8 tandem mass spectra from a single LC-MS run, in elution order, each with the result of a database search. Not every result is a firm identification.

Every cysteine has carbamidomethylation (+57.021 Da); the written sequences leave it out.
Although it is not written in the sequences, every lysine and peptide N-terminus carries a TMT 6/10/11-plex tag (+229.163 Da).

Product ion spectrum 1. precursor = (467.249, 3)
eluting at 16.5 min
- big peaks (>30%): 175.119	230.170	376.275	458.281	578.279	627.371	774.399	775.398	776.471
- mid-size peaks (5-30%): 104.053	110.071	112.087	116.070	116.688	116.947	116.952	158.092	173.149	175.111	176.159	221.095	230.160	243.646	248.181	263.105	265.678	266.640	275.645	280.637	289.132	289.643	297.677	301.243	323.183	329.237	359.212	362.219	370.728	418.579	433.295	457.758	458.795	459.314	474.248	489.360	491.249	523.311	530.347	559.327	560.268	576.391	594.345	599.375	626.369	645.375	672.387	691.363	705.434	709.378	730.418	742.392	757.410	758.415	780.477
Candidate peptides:
#1 GM[+15.9949]GSIDAM[+15.9949]K [0.90]
Marked peaks: 104.053 -> Imm-M, 230.170 -> tag ion, 265.678 -> y3-CH4SO^2, 297.677 -> y3^2, 376.275 -> y1, 459.314 -> y2-CH4SO, 491.249 -> b3, 523.311 -> y2, 530.347 -> y3-CH4SO, 560.268 -> b4-H2O, 578.279 -> b4, 594.345 -> y3, 645.375 -> y4-CH4SO, 691.363 -> b5, 709.378 -> y4, 742.392 -> b6-CH4SO

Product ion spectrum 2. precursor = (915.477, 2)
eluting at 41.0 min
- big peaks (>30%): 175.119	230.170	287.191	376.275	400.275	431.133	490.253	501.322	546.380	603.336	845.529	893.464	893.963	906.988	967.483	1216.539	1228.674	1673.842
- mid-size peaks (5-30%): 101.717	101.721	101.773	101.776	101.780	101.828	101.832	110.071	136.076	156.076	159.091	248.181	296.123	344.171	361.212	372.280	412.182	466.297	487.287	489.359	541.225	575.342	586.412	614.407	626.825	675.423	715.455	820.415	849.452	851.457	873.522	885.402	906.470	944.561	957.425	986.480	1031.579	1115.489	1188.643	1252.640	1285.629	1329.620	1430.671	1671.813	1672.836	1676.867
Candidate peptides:
#1 GITITSAATTCYWR [0.99]
Marked peaks: 136.076 -> Imm-Y, 159.091 -> Imm-W, 175.119 -> y1, 230.170 -> tag ion, 287.191 -> b1, 344.171 -> y2-NH3, 372.280 -> a2, 400.275 -> b2, 501.322 -> b3, 586.412 -> a4, 614.407 -> b4, 715.455 -> b5, 845.529 -> a7, 873.522 -> b7, 906.470 -> prec-H2O^2, 944.561 -> b8, 957.425 -> y7, 1115.489 -> y9, 1216.539 -> y10, 1329.620 -> y11, 1430.671 -> y12

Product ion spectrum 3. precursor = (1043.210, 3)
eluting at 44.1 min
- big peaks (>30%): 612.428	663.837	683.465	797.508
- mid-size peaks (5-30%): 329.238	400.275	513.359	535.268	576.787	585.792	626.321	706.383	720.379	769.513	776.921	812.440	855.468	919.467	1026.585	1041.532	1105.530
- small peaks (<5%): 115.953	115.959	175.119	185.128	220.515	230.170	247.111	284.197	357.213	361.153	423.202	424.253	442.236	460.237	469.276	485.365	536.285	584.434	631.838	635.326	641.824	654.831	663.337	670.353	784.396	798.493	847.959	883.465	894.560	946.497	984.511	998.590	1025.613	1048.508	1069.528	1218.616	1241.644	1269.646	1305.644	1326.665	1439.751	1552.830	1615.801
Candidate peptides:
#1 GHM[+15.9949]VNVGETVGIIAAQSIGEPGTQLTM[+15.9949]R [0.99]
Marked peaks: 175.119 -> y1, 230.170 -> tag ion, 284.197 -> int GII, 361.153 -> int M[+15.9949]VN, 423.202 -> y3, 424.253 -> b2, 442.236 -> b6^2, 460.237 -> y8^2, 535.268 -> b8^2, 536.285 -> y4, 576.787 -> b9-H2O^2, 585.792 -> b9^2, 626.321 -> b10-H2O^2, 635.326 -> b10^2, 654.831 -> b11-H2O^2, 663.837 -> b11^2, 670.353 -> b4, 720.379 -> b12^2, 776.921 -> b13^2, 784.396 -> b5, 812.440 -> b14^2, 847.959 -> b15^2, 855.468 -> a6, 883.465 -> b6, 919.467 -> y8, 946.497 -> b17-H2O^2, 984.511 -> y9-CH4SO, 1041.532 -> a8, 1048.508 -> y9, 1069.528 -> b8, 1105.530 -> y10, 1218.616 -> y11, 1241.644 -> a10, 1269.646 -> b10, 1305.644 -> y12, 1326.665 -> b11, 1439.751 -> b12, 1552.830 -> b13

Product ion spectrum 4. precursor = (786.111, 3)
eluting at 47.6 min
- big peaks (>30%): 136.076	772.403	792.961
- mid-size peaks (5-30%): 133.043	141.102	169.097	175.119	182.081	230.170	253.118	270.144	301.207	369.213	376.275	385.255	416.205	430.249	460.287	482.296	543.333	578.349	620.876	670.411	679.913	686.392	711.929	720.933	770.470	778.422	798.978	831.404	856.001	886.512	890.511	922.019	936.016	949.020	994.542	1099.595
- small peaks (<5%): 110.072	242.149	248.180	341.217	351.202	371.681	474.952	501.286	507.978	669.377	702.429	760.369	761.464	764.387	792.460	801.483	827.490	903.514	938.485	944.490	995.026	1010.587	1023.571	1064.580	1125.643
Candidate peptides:
#1 AEAGVDPEKAELLDALTR [0.90]
Marked peaks: 175.119 -> y1, 230.170 -> tag ion, 301.207 -> b1, 430.249 -> b2, 460.287 -> y4, 501.286 -> b3, 669.377 -> b9-H2O^2, 679.913 -> y10^2, 772.403 -> b6, 778.422 -> b11^2, 792.961 -> y12^2, 801.483 -> y7, 949.020 -> b14^2
Further peaks fit a co-eluting peptide: DEGTQALQYSTTEGFLPLR, charge 3, m/z 785.74; its peaks: 385.255 -> y3, 702.429 -> y6, 760.369 -> b5, 831.404 -> b6, 944.490 -> b7

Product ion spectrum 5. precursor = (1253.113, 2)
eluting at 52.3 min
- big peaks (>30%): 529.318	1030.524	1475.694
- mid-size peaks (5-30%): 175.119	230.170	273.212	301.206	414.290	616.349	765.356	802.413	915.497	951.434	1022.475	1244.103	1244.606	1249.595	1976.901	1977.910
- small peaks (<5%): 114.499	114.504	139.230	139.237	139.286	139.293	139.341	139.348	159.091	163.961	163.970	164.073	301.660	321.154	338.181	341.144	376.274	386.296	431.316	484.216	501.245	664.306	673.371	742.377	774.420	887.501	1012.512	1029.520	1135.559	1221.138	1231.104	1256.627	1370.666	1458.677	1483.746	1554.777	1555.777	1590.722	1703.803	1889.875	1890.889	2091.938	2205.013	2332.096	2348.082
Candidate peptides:
#1 AIDSGELDPENLAWTYYYR [0.99]
Marked peaks: 159.091 -> Imm-W, 175.119 -> y1, 230.170 -> tag ion, 273.212 -> a1, 301.206 -> b1, 321.154 -> y2-NH3, 338.181 -> y2, 341.144 -> int PEN, 386.296 -> a2, 414.290 -> b2, 484.216 -> y3-NH3, 501.245 -> y3, 529.318 -> b3, 616.349 -> b4, 664.306 -> y4, 673.371 -> b5, 765.356 -> y5, 774.420 -> a6, 802.413 -> b6, 887.501 -> a7, 915.497 -> b7, 951.434 -> y6, 1012.512 -> b8-H2O, 1022.475 -> y7, 1030.524 -> b8, 1135.559 -> y8, 1244.103 -> prec-H2O^2, 1244.606 -> prec-NH3^2, 1249.595 -> y9, 1256.627 -> b10, 1370.666 -> b11, 1458.677 -> y11-NH3, 1475.694 -> y11, 1483.746 -> b12, 1554.777 -> b13, 1555.777 -> b13 isotope, 1590.722 -> y12, 1703.803 -> y13, 1889.875 -> y15, 1890.889 -> y15 isotope, 1976.901 -> y16, 1977.910 -> y16 isotope, 2091.938 -> y17, 2205.013 -> y18

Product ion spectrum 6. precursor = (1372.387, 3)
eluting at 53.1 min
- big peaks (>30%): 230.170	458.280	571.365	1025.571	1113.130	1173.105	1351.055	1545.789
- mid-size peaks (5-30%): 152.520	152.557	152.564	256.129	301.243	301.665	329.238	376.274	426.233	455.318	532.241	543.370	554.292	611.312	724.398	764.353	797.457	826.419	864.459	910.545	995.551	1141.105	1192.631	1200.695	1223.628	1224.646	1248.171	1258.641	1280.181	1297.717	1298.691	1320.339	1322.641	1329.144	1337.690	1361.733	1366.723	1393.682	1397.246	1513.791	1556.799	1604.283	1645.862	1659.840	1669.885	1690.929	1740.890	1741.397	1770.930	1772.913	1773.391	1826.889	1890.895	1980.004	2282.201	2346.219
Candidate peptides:
#1 VELPEIDPATFDLTPKPAAEEAPAAQESSM[+15.9949]EK [0.90]
Marked peaks: 230.170 -> tag ion, 301.243 -> a1, 329.238 -> b1, 376.274 -> y1, 455.318 -> int PK, 458.280 -> b2, 532.241 -> int PATFD, 543.370 -> a3, 571.365 -> b3, 797.457 -> b5, 826.419 -> y5, 910.545 -> b6, 1025.571 -> b7, 1113.130 -> b16^2, 1141.105 -> y18-CH4SO^2, 1173.105 -> y18^2, 1223.628 -> y19^2, 1248.171 -> y20-CH4SO^2, 1258.641 -> y10-CH4SO, 1280.181 -> y20^2, 1322.641 -> y10, 1337.690 -> y21^2, 1351.055 -> prec-CH4SO^3, 1361.733 -> b21^2, 1393.682 -> y11, 1397.246 -> b22^2, 1513.791 -> y25-CH4SO^2, 1545.789 -> y25^2, 1556.799 -> b12, 1659.840 -> y27^2, 1669.885 -> b13, 1770.930 -> b14, 1826.889 -> y16-CH4SO, 1890.895 -> y16

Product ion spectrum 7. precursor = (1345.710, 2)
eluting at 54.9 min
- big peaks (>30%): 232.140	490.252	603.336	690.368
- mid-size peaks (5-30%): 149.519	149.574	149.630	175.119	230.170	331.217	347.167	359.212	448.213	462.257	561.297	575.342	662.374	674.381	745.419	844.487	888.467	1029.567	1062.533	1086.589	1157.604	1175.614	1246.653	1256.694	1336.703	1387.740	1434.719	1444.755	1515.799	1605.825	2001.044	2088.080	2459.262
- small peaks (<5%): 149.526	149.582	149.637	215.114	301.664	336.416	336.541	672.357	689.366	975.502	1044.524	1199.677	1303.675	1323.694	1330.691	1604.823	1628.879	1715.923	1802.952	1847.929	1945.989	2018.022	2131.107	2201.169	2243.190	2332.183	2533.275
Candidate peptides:
#1 EMLSPTSSIAGMGLGGQVALITDGR [0.99]
Marked peaks: 175.119 -> y1, 215.114 -> y2-NH3, 230.170 -> tag ion, 232.140 -> y2, 331.217 -> a1, 347.167 -> y3, 359.212 -> b1, 448.213 -> y4, 462.257 -> a2, 490.252 -> b2, 561.297 -> y5, 575.342 -> a3, 603.336 -> b3, 662.374 -> a4, 672.357 -> b4-H2O, 674.381 -> y6, 690.368 -> b4, 745.419 -> y7, 844.487 -> y8, 888.467 -> b6, 975.502 -> b7, 1029.567 -> y10, 1062.533 -> b8, 1086.589 -> y11, 1157.604 -> b9-H2O, 1175.614 -> b9, 1199.677 -> y12, 1246.653 -> b10, 1256.694 -> y13, 1303.675 -> b11, 1336.703 -> prec-H2O^2, 1387.740 -> y14, 1434.719 -> b12, 1444.755 -> y15, 1515.799 -> y16, 1604.823 -> b14, 1605.825 -> b14 isotope, 1628.879 -> y17, 1715.923 -> y18, 1802.952 -> y19, 1945.989 -> b18, 2001.044 -> y21, 2088.080 -> y22, 2201.169 -> y23, 2243.190 -> b21, 2332.183 -> y24, 2459.262 -> b23

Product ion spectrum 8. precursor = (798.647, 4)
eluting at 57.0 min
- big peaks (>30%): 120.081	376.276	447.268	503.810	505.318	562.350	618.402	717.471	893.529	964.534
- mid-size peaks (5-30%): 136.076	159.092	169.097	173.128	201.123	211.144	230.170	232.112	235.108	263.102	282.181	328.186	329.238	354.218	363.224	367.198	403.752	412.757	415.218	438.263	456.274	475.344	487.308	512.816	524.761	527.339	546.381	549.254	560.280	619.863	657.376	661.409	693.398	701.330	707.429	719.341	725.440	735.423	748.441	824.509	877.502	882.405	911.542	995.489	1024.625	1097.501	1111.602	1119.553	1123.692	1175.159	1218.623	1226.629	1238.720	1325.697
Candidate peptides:
#1 SDAESYLGETVTEAVITVPAYFNDSQR [0.60]
#2 something else [0.40]
Marked peaks: 120.081 -> Imm-F, 136.076 -> Imm-Y, 230.170 -> tag ion, 549.254 -> y9^2, 701.330 -> b5-H2O, 719.341 -> b5, 882.405 -> b6, 995.489 -> b7, 1097.501 -> y9

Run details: The sample originates from Oceanidesulfovibrio marinus. Cleaved with trypsin. Fragment spectra were generated by HCD and measured on Q Exactive Plus.